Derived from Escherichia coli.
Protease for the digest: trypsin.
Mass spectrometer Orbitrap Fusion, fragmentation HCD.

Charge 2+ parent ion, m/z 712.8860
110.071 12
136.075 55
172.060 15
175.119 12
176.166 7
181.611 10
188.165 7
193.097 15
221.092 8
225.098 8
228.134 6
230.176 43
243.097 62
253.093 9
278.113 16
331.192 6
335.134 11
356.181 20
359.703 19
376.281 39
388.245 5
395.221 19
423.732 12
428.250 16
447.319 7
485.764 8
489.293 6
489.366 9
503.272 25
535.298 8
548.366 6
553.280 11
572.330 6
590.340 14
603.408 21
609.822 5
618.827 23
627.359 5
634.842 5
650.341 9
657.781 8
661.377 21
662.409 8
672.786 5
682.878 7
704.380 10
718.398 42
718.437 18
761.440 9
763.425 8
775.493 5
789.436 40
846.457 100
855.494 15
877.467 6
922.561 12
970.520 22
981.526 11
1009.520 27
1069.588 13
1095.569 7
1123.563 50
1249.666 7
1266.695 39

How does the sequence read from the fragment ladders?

Since the precursor at m/z 712.8860 has charge 2+, its neutral mass is 1423.757 Da.

With a proton (1.007) as the starting point, the b ladder from the N-terminus reads:
b2 388.245: +387.238 = a gap, perhaps A + S, or G + T, after taking off the terminal +229.16
b3 489.293: +101.048 = T
b4 590.340: +101.047 = T
b5 661.377: +71.037 = A
b6 718.398: +57.021 = G
b7 789.436: +71.038 = A
b8 846.457: +57.021 = G
b9 1009.520: +163.063 = Y
b10 1123.563: +114.043 = N
Gap from the last b ion to MH+ - H2O: 283.19 = a gap, left open

Sequence with mass gaps: (387.238 Da)TTAGAGYN(283.19 Da).

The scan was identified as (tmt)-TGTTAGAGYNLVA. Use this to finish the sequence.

(tmt)-TG accounts for the 387.238 gap (calc. 387.232).
LVA accounts for the 283.19 gap (calc. 283.190).
Total: 1423.751 Da calculated, 1423.757 Da from the precursor.

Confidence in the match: almost certain
Peak labels: 388.245: b2; 489.293: b3; 590.340: b4; 661.377: b5; 718.398: b6; 789.436: b7; 846.457: b8; 1009.520: b9; 1123.563: b10; 572.330: b4-H2O; 761.440: a7; 981.526: a9; 1095.569: a10; 704.380: parent-NH3++; 335.134: int(GYN); 136.075: imm. Y